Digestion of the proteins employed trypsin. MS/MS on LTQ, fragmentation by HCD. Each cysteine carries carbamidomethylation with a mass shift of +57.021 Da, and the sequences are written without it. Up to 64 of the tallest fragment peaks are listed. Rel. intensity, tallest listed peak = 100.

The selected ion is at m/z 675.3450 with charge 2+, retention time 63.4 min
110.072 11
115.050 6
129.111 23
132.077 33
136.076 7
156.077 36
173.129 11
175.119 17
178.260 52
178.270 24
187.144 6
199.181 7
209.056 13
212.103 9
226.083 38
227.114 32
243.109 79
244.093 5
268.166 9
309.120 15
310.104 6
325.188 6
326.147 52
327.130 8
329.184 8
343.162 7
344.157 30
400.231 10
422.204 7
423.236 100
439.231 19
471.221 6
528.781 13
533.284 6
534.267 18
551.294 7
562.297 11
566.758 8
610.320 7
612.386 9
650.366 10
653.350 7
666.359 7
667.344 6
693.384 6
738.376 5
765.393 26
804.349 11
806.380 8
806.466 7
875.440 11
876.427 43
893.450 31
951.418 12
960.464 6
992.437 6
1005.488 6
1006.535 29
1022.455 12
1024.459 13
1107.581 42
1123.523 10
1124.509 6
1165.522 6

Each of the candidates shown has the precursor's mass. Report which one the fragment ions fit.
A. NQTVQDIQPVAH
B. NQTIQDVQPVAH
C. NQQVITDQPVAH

B
Matches among the b and y ions: 8 for A, 11 for B and 6 for C.

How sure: high, 99%
Assigned peaks: 110.072 -> immonium H, 156.077 -> y1+, 226.083 -> b2-NH3+, 227.114 -> y2+, 243.109 -> b2+, 244.093 -> internal QD, 268.166 -> internal PVA, 325.188 -> internal VQP, 326.147 -> b3-H2O+, 327.130 -> b3-NH3+, 343.162 -> internal QDV, 344.157 -> b3+, 423.236 -> y4+, 439.231 -> b4-H2O+, 471.221 -> internal QDVQ, 534.267 -> y5-NH3+, 551.294 -> y5+, 650.366 -> y6+, 765.393 -> y7+, 875.440 -> y8-H2O+, 876.427 -> y8-NH3+, 893.450 -> y8+, 1006.535 -> y9+, 1107.581 -> y10+